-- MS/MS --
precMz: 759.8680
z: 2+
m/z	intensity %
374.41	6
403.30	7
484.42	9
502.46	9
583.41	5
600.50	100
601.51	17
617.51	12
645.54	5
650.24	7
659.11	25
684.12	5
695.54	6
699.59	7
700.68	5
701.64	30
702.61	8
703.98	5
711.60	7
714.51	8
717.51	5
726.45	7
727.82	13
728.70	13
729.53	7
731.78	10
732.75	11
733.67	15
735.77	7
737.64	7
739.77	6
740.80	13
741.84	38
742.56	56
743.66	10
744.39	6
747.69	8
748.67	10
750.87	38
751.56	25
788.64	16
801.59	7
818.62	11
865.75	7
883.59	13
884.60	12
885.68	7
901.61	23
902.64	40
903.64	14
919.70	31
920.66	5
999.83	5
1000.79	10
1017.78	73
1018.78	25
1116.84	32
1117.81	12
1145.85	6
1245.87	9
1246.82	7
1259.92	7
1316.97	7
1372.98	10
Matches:
1. TTAEVDNSTPENLK	99%
Modified residues: none; Elemental formula: C62H103N17O27; Calculated monoisotopic mass: 1517.7209 Da; Backbone bonds with an ion: 11 of 13; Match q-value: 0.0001; Protein match: Patatin (SELMODRAFT_108728, D8S517); Measured neutral mass: 1517.721 Da
Peaks accounted for: y3 374.41, y5 600.50, y6 701.64, y7 788.64, y8 902.64, y9 1017.78, y10 1116.84, y11 1245.87, y12 1316.97, y12(2+) 659.11, b4 403.30, b5 502.46, b6 617.51, b7 731.78, b8 818.62, b9 919.70, b11 1145.85, b12 1259.92, b13 1372.98, y5-NH3 583.41, y9-NH3 1000.79, b5-H2O 484.42, b7-NH3 714.51, b8-NH3 801.59, b9-H2O 901.61, p-H2O(2+) 750.87, y5 13C 601.51, y6 13C 702.61, y8 13C 903.64, b9 13C 920.66, y9 13C 1018.78, y10 13C 1117.81, y11 13C 1246.82

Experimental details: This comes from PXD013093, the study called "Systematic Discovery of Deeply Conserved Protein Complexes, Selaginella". In terms of species, the sample is from Selaginella moellendorffii. Digest: trypsin. The mass spectrometer was Orbitrap Fusion Lumos. Fragment m/z values are accurate only to about 0.5.